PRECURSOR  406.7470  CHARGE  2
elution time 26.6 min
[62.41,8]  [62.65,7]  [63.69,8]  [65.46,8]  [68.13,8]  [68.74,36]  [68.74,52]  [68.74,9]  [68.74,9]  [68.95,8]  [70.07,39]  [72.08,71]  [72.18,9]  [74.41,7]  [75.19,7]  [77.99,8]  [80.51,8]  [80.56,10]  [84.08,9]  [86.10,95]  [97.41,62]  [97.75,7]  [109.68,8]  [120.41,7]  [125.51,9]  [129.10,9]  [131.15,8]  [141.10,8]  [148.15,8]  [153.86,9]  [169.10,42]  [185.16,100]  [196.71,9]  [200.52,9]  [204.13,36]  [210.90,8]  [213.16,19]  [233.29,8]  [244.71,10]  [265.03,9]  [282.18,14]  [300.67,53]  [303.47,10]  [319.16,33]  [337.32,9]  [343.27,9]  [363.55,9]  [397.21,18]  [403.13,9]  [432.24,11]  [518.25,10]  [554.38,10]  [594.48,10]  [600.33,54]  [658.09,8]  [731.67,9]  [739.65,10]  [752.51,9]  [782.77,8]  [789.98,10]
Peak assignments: 204.13 [y2 +GK], 319.16 [y3 +N(deam)], 432.24 [y4 +L], 600.33 [y6 +PA], 300.67 [y6++], 213.16 [b2 +VL], 129.10 [y1-H2O], 185.16 [a2], 141.10 [internal PA-CO], 169.10 [internal PA], 282.18 [internal LPA], 397.21 [internal PALN(deam)], 70.07 [Imm-P], 72.08 [Imm-V], 84.08 [Imm-K-NH3], 86.10 [Imm-L/I]
What it could be:
- VLPALN(deam)GK	0.95
Elemental formula: C37H65N9O11
Mass error: -1.1 ppm
Intensity explained: 55%
Backbone bonds with an ion: 4 of 7
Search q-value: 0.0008
Order taken from the database: V1-L2, P3-A4, G7-K8

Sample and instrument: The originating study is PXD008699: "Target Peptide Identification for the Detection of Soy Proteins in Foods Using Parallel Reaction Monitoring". The sample was sourced from Glycine max. Recorded for this sample: material: seed (soy ingredient); extract: Tris-HCl urea DTT PVPP buffer, tryptic digest. Digestion: trypsin. Fragmentation by HCD; spectra measured on Q Exactive.